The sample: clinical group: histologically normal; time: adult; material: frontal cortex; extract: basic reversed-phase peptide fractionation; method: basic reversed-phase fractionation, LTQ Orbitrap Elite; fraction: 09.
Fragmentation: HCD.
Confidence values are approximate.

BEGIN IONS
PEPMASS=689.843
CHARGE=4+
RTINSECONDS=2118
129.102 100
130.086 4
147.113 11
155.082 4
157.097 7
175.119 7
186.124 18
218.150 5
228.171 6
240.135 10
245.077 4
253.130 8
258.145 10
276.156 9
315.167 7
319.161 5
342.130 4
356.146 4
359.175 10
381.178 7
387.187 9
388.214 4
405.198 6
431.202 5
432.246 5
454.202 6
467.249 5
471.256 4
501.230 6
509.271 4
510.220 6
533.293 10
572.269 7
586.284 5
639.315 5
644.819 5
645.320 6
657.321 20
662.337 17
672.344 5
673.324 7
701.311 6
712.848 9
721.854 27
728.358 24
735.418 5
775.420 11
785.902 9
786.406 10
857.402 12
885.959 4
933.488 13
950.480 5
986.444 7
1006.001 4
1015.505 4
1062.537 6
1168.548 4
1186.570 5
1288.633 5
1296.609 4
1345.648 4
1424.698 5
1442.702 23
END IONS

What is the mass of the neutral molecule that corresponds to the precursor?
Mass (neutral) 2755.343 Da, computed as (m/z − 1.00728) × 4.

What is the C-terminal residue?
That is lysine (K).

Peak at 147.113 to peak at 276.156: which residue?
A gap of 129.043 fits glutamate (E), residue mass 129.043.

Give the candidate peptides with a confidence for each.
GVGKEDAAEETVKPGPEEGTLEKEEK
Reliability: 0.99
Could also be: none found

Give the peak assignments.
129.102	a2
130.086	y1-NH3
147.113	y1
155.082	int(PG)
157.097	b2
186.124	a3
228.171	int(VK)
245.077	int(ED)
258.145	y2-H2O
276.156	y2
315.167	int(GKE)
356.146	int(PEE)
381.178	int(PGPE)
387.187	y3-H2O
388.214	y6++
405.198	y3
467.249	y8++
471.256	b5
510.220	int(PGPEE)
533.293	y4
586.284	b6
639.315	b7-H2O
644.819	y11++
645.320	y11++ isotope
657.321	b7
662.337	y5
673.324	y12++
712.848	y13-H2O++
721.854	y13++
728.358	b8
775.420	y6
785.902	y14++
786.406	y14++ isotope
857.402	b9
885.959	y16++
933.488	y8
950.480	y17++
986.444	b10
1006.001	y18-H2O++
1062.537	y9
1168.548	b12-H2O
1186.570	b12
1288.633	y11
1296.609	b25-H2O++
1345.648	y12
1424.698	y13-H2O
1442.702	y13